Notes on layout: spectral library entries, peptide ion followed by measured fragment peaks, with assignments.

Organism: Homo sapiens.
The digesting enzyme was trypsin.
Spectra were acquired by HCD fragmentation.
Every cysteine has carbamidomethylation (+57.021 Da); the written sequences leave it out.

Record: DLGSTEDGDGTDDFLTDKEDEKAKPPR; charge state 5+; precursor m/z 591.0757
203.1028 8 internal-TE-CO
210.0882 7
213.0879 6 internal-TE-H2O
226.1184 6
228.0984 19
229.1196 35 b2
231.0979 6 internal-TE
240.1353 7
245.0770 7 internal-ED
249.0990 7
262.1515 15
264.1082 6
271.1411 21
286.1403 18 b3
288.0840 6 internal-DGD
352.2015 7 y3-NH3
355.1612 13 b4-H2O
369.2257 100 y3
373.1733 7 b4
378.1298 7 internal-DDF
404.2474 9 y7-H2O++
413.2527 29 y7++
438.1959 7
456.2089 9 b5-H2O
497.3232 34 y4
558.6371 15 y14+++
568.3632 53 y5
582.8536 25
597.3177 15
599.3357 24 y10++
634.2992 21
635.3201 49 y16+++
656.8482 25 y11++
659.0143 7
668.9999 16 y17+++
682.3433 8
688.0108 20 y18+++
696.4539 17 y6
699.3660 8
707.3722 66 y12++
726.3558 7 y19+++
729.4412 6
733.3578 9
742.8402 6
752.3887 6
763.9147 43 y13++
777.7055 6
784.0361 6
825.4903 19 y7
829.4379 6
837.4467 33 y14++
838.4354 7
846.3960 6
894.9655 18 y15++
930.9832 7
940.5205 9 y8
952.4802 28 y16++
988.0226 18
988.5323 32
1032.0255 7
1045.5109 15
1069.5763 16 y9
1070.5500 6
1356.7085 6
Posterior probability: 0.99